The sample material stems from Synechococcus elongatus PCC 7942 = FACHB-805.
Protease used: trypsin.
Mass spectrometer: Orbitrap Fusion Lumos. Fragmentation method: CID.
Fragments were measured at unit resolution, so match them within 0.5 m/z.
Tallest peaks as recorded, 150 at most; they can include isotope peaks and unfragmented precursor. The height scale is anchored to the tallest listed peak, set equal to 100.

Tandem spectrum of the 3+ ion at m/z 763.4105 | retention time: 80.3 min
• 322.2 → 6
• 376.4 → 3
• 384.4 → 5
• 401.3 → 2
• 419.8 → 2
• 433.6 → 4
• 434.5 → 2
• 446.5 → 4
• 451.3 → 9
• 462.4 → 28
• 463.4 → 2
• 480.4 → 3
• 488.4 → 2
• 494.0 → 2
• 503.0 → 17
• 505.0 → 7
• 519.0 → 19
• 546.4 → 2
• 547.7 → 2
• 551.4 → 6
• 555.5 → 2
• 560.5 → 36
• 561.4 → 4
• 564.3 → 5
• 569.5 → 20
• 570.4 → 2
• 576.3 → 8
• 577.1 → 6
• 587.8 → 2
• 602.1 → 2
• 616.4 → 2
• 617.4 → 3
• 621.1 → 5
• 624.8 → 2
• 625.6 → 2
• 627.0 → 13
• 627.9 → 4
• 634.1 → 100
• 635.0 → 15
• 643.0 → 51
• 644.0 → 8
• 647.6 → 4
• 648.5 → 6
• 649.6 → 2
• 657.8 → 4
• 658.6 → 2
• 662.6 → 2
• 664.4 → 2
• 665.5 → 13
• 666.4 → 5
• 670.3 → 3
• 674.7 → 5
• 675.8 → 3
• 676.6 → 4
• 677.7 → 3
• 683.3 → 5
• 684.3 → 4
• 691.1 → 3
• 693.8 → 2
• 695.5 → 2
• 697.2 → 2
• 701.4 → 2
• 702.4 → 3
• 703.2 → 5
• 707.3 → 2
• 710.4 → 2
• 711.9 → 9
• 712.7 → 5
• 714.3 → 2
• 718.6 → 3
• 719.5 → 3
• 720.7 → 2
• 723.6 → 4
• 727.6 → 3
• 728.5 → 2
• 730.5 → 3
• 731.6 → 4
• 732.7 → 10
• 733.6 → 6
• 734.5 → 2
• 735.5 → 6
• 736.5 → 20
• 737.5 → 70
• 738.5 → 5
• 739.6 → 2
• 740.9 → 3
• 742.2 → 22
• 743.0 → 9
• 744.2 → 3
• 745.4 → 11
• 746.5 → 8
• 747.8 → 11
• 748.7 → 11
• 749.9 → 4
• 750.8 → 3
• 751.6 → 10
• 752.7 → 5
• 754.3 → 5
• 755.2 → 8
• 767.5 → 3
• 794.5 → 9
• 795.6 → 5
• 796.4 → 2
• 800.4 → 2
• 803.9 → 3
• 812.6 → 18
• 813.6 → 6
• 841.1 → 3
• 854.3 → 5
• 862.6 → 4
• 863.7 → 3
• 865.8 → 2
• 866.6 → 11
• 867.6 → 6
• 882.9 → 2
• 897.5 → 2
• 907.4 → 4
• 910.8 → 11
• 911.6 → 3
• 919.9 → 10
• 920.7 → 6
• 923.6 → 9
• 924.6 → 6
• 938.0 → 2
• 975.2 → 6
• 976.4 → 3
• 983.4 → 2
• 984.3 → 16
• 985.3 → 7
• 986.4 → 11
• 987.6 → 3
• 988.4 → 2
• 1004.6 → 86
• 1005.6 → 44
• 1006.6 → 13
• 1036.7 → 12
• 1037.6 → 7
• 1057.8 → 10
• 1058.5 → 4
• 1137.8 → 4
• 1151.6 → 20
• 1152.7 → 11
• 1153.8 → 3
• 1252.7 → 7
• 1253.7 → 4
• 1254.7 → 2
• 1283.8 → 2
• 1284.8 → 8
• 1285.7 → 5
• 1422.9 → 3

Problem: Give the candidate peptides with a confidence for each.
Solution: (tmt)-HLASEVGLTM(ox)PLETLEFR
How sure: very strong, 99%

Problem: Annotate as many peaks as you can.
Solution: 634.1 b10-H2O^2+; 1004.6 y8; 643.0 b10^2+; 1005.6 y8 isotope; 560.5 b9-H2O^2+; 462.4 b2-H2O or b7^2+; 1151.6 y9; 569.5 b9^2+; 519.0 b8^2+; 812.6 b13^2+; 503.0 y8^2+; 984.3 b16^2+; 665.5 y5; 627.0 y10^2+; 1036.7 b8; 910.8 b15-H2O^2+; 866.6 b6; 1152.7 y9 isotope; 747.8 b12^2+; 1057.8 b17^2+; 919.9 b15^2+; 451.3 y3; 711.9 y12^2+; 923.6 b7; 794.5 y6; 576.3 y9^2+; 1284.8 b10; 1252.7 y10; 1037.6 b8 isotope; 867.6 b6 isotope; 551.4 b3; 322.2 y2; 924.6 b7 isotope; 564.3 y4; 666.4 y5 isotope; 1285.7 b10 isotope; 795.6 y6 isotope; 1253.7 y10 isotope; 767.5 b5; 480.4 b2

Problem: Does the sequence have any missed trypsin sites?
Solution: No site was missed.